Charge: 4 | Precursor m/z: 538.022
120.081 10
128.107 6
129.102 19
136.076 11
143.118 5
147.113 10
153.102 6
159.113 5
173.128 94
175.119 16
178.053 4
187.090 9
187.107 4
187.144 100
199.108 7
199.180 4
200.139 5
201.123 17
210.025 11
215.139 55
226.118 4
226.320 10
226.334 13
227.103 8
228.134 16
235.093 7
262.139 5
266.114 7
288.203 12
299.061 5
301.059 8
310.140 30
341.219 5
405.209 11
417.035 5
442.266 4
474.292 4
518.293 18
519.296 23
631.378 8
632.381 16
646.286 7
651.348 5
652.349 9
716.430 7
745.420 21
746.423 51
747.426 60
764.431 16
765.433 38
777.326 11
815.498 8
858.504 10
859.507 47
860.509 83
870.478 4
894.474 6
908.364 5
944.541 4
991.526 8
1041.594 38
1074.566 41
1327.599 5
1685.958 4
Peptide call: SIMMDGKDVMPEVNKVLDK (90%)
Modified residues: none
Theoretical neutral mass: 2148.0629 Da
From protein: Glucose-6-phosphate isomerase (Gpi, Q6P6V0)
Residues: 110-128
Organism: Rattus norvegicus
Fragment assignments: 129.10 y1-18; 147.11 y1; 173.13 a2; 201.12 b2; 262.14 y2; 474.29 y4; 716.43 y6; 815.50 y7; 944.54 y8; 1041.59 y9
Probable co-eluting peptide: TLINILTER (2+), giving 175.12 y1; 215.14 b2; 405.21 y3; 442.27 b4; 518.29 y4; 631.38 y5; 745.42 y6; 858.50 y7

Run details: In terms of species, the sample is from Rattus norvegicus. Conditions of this sample: strain: Brown Norway; material: visual cortex. Protease used: trypsin. Data acquired on Orbitrap Exploris 480.